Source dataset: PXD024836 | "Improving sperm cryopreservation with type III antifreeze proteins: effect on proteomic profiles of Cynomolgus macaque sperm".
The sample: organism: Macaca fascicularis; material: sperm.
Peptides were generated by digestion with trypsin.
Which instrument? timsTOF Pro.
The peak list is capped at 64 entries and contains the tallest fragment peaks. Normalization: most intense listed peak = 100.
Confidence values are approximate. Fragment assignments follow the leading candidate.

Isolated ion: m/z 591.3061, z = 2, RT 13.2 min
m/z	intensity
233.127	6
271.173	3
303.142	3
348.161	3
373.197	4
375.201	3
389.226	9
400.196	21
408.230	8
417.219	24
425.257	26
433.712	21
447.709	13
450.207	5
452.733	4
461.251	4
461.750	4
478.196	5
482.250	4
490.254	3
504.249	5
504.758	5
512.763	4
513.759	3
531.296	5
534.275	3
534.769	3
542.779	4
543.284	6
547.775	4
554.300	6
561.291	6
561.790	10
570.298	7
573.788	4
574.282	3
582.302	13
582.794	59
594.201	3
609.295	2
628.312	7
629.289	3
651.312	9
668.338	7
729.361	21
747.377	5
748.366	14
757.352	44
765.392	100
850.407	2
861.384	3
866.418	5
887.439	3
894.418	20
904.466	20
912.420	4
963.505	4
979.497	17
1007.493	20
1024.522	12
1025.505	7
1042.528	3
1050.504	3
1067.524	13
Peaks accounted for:
- a2, 233.127
- y2-NH3, 271.173
- a3, 389.226
- b3-NH3, 400.196
- y3-NH3, 408.230
- b3, 417.219
- y3, 425.257
- b7^2, 447.709
- y7-NH3^2, 452.733
- y7^2, 461.251
- int. PNEH, 478.196
- b8^2, 504.249
- y8^2, 542.779
- y4, 554.300
- precursor-H2O^2, 582.302
- precursor-NH3^2, 582.794
- b5, 628.312
- y5-NH3, 651.312
- y5, 668.338
- a6, 729.361
- y6-H2O, 747.377
- y6-NH3, 748.366
- b6, 757.352
- y6, 765.392
- a7, 866.418
- b7, 894.418
- y7-NH3, 904.466
- a8, 979.497
- b8, 1007.493
- y8-NH3, 1067.524
Best match: PYRPNEHLR - very high, 99%
Mods: none
Formula: C52H80N18O14
Monoisotopic mass: 1180.6101 Da
Matched intensity: 76%
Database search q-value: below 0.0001
Neutral mass: 1180.598 Da
Termini: one end was not made by the enzyme
Residues the ladder does not order: none